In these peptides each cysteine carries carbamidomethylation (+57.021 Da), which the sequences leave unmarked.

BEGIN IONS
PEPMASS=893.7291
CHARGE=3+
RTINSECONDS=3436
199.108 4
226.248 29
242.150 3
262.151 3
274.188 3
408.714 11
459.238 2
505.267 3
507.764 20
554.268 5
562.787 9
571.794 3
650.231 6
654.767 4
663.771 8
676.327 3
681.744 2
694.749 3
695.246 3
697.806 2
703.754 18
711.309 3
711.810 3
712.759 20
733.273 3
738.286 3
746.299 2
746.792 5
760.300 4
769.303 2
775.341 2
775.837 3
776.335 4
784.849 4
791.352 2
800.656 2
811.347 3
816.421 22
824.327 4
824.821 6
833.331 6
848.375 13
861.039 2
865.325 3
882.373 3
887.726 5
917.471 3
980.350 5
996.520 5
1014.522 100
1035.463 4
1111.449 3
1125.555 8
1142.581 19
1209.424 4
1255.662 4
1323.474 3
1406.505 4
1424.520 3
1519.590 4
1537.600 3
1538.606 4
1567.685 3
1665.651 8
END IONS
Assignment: RS[Phospho]YYTNDGGDNTLQPTPSQEISR
Confidence: 95%
Not ruled out: none in contention
Mods: phosphorylation on S2; Precursor error: +1.7 ppm; Explained intensity: 76%; Backbone bonds with an ion: 11 of 22; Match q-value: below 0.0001; Observed mass: 2678.165 Da; Order taken from the database: R1-Y4, T5-N6, G8-D10, P17-I21, S22-R23
Labelled peaks: 262.151: y2, 816.421: y7, 408.714: y7²⁺, 917.471: y8, 459.238: y8²⁺, 1014.522: y9, 507.764: y9²⁺, 1142.581: y10, 571.794: y10²⁺, 1255.662: y11, 650.231: b4, 865.325: b6, 980.350: b7, 1209.424: b10, 1323.474: b11, 1424.520: b12, 712.759: b12²⁺, 1537.600: b13, 769.303: b13²⁺, 1665.651: b14, 833.331: b14²⁺, 996.520: y9-H2O, 1125.555: y10-NH3, 562.787: y10-H2O²⁺, 733.273: b5-H2O, 882.373: b7-H3PO4, 1111.449: b10-H3PO4, 1406.505: b12-H2O, 663.771: b12-H3PO4²⁺, 703.754: b12-H2O²⁺, 1519.590: b13-H2O, 760.300: b13-H2O²⁺, 1567.685: b14-H3PO4, 824.327: b14-H2O²⁺, 824.821: b14-NH3²⁺, 887.726: prec-H2O³⁺, 199.108: int(PT), 242.150: int(LQ), 1538.606: b13 M+1

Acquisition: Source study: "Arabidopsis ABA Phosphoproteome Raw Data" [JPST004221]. Sample organism: Arabidopsis thaliana. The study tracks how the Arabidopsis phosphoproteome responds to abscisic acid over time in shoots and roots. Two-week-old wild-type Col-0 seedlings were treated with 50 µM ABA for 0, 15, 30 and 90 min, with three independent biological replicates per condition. Experimental condition: strain: Col-0; genotype: wild type; material: root; treatment: abscisic acid (ABA); dose: 50 µM; time: 0 min; extract: phosphopeptide enrichment (HAMMOC). The sample was digested using trypsin. Setup: Q Exactive, HCD.